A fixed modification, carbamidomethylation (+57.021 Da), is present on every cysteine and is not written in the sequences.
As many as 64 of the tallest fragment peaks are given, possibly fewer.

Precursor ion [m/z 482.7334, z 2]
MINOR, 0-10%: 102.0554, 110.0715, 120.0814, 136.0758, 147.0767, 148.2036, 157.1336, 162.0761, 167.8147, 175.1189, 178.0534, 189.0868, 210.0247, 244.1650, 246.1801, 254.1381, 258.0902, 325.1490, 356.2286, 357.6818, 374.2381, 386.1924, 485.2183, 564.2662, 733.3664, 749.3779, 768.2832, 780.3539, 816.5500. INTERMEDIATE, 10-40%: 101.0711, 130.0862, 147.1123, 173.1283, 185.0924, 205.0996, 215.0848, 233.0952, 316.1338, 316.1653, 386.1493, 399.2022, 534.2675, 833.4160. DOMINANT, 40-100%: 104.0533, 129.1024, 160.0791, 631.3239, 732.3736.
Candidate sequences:
1. MTTPCQVK (confidence 0.99)
Formula: C39H69N11O13S2
Bond coverage: 7 of 7
From protein: Ankyrin repeat domain-containing protein 45 (ANKRD45, Q5TZF3)
Residues: 240-247
Precursor neutral mass: 963.452 Da
Order taken from the database: none
Ions assigned: Imm-Q = 101.0711, Imm-M = 104.0533, y1-H2O = 129.1024, y1-NH3 = 130.0862, y1 = 147.1123, a2 = 205.0996, b2-H2O = 215.0848, b2 = 233.0952, y2 = 246.1801, PC internal = 258.0902, b3-H2O = 316.1338, y5(2+) = 316.1653, y3-H2O = 356.2286, y6-H2O(2+) = 357.6818, y3 = 374.2381, PCQ internal = 386.1493, PCQV internal = 485.2183, y4 = 534.2675, y5 = 631.3239, y6 = 732.3736, y7 = 833.4160

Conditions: Origin (species): Homo sapiens. Recorded for this sample: material: ejaculated spermatozoa. Cleaved with trypsin. The data were collected using HCD fragmentation.